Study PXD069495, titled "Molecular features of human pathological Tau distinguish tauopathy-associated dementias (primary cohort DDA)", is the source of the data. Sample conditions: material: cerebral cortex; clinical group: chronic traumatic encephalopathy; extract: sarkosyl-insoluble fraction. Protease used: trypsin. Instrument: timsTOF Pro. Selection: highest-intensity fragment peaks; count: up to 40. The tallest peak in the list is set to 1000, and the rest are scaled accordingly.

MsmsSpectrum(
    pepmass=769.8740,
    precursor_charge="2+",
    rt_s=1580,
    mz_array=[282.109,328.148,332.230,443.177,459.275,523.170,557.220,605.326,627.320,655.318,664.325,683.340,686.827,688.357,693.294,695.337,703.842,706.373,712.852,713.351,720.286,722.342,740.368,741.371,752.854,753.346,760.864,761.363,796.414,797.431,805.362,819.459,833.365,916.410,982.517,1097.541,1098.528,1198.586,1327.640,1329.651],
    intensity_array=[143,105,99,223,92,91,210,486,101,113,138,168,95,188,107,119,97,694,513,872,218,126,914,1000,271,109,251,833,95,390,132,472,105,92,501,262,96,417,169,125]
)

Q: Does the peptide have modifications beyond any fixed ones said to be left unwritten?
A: Modifications to report: none.

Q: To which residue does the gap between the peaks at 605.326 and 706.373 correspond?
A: Observed 101.047, residue mass 101.048, matched to threonine (T).

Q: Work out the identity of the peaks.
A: 332.23 [y3] | 605.33 [y6] | 706.37 [y7] | 819.46 [y8] | 982.52 [y9] | 1097.54 [y10] | 1198.59 [y11] | 1327.64 [y12] | 664.33 [y12²⁺] | 712.85 [y13²⁺] | 557.22 [b5] | 720.29 [b6] | 833.37 [b7] | 688.36 [y7-H2O] | 655.32 [y12-H2O²⁺] | 703.84 [y13-H2O²⁺] | 916.41 [b8-H2O] | 760.86 [parent-H2O²⁺] | 761.36 [parent-NH3²⁺] | 328.15 [int PET] | 443.18 [int PETD] | 713.35 [y13²⁺ iso1]

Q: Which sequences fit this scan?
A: NPETDYLTGTDGKK
Match probability: 0.99

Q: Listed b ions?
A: b5, b6 and b7.

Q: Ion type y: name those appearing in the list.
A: y3, y6, y7, y8, y9, y10, y11, y12 and y13.

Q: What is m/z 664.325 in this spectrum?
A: The peak at m/z 664.325 comes from y12²⁺, that is, the last 12 residues (ETDYLTGTDGKK), charge 2+.

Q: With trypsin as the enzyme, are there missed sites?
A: Cleavage was missed after K13, for a total of 1.